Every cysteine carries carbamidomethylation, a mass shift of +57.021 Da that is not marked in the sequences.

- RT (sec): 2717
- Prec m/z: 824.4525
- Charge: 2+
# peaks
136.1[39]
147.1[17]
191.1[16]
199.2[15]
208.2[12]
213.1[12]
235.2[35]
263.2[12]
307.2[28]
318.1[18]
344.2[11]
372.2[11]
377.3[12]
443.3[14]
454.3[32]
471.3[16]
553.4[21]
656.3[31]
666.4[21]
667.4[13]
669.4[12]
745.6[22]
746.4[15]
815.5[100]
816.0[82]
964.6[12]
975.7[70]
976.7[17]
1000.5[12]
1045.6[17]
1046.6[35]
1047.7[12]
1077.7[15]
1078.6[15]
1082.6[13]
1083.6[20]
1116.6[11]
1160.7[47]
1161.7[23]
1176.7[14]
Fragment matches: 147.1 y1, 307.2 y2, 454.3 y3, 553.4 y4, 666.4 y5, 975.7 y8, 1046.6 y9, 1160.7 y10, 208.2 b2-H2O, 372.2 b3-NH3, 471.3 b4-NH3, 656.3 b6-NH3, 964.6 b9-H2O, 1077.7 b10-H2O, 1176.7 b11-H2O, 815.5 precursor-H2O^2+, 136.1 imm. Y, 976.7 y8 M+1, 1047.7 y9 M+1, 1161.7 y10 M+1
Top candidate: QPYVNAPLVLVFCK [near certain]
Precursor mass error: +3.0 ppm
Intensity explained: 60%
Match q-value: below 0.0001
Protein match: Nitroreductase (Nmar_1357, A9A2L4)
Location: 110-123
Protein's organism: Nitrosopumilus maritimus
Neutral mass: 1646.890 Da
Order taken from the database: Q1-V4, P7-V9

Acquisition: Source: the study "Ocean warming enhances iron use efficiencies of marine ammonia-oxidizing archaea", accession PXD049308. organism=Nitrosopumilus maritimus SCM1. Recorded for this sample: strain: SCM1; material: whole cells; medium: trace metal clean medium with 1 mM ammonia. The digest was prepared with trypsin. Acquisition was done on Orbitrap Fusion. MS2 resolution: low (0.5 m/z tolerance).